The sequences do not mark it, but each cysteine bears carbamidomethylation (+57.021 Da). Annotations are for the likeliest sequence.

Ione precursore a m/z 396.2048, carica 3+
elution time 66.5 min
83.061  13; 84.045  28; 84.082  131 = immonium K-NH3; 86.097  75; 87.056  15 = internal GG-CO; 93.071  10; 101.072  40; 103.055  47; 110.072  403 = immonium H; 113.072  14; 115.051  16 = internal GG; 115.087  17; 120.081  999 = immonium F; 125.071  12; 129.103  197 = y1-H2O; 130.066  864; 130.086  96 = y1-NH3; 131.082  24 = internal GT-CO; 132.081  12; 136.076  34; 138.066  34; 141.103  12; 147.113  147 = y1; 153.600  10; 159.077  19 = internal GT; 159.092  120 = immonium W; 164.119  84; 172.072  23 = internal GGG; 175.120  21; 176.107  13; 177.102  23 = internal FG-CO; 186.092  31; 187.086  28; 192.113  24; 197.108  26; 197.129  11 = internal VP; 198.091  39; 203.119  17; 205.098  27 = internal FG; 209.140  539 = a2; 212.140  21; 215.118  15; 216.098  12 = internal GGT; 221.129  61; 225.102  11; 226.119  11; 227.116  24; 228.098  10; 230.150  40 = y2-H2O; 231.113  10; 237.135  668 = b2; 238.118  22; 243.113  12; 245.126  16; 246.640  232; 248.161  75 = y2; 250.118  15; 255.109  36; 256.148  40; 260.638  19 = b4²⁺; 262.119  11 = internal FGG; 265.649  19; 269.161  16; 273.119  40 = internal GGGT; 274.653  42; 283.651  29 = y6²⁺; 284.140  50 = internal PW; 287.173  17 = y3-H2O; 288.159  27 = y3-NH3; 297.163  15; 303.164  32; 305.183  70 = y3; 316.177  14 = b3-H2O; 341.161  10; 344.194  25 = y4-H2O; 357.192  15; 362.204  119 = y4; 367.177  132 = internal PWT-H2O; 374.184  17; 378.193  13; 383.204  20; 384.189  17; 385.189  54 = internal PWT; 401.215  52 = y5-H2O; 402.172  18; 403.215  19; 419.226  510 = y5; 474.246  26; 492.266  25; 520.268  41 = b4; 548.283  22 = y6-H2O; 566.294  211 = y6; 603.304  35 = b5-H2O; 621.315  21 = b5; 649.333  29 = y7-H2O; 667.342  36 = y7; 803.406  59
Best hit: HVPWTFGGGTK
Reliability: 99%
PTMs: none | Molecular formula: C56H79N15O14 | Calculated mass: 1185.5931 Da | Mass error: -0.4 ppm | Matched intensity: 68% | Bond coverage: 8 of 10 | Measured neutral mass: 1185.593 Da | Specificity: one end was not made by the enzyme

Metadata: The peptides result from digestion with trypsin. Instrument used: Q Exactive HF. Fragmentation used: HCD.